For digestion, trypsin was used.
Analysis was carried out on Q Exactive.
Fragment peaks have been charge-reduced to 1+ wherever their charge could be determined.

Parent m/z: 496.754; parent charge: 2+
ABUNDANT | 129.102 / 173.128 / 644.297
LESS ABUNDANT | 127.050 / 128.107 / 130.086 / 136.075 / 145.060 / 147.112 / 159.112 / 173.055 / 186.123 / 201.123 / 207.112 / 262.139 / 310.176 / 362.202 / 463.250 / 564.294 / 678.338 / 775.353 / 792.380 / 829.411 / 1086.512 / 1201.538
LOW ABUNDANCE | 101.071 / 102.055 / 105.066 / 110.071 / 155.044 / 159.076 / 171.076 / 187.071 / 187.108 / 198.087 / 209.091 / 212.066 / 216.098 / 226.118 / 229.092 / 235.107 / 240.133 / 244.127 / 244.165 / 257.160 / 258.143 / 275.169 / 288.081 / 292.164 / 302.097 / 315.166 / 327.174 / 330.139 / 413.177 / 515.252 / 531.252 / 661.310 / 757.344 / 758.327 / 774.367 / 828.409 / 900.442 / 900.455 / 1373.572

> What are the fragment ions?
[(147.112, "y1 +K"), (275.169, "y2 +Q"), (362.202, "y3 +S"), (463.250, "y4 +T"), (564.294, "y5 +T"), (678.338, "y6 +N"), (792.380, "y7 +N"), (201.123, "b2 +SI"), (315.166, "b3 +N"), (129.102, "y1-H2O"), (130.086, "y1-NH3"), (257.160, "y2-H2O"), (258.143, "y2-NH3"), (661.310, "y6-NH3"), (774.367, "y7-H2O"), (775.353, "y7-NH3"), (173.128, "a2"), (198.087, "NT-H2O internal"), (216.098, "NT internal"), (229.092, "NN internal"), (330.139, "NNT internal"), (101.071, "imm(Q)")]

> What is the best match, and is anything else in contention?
SINNTTSQK [high, 99%]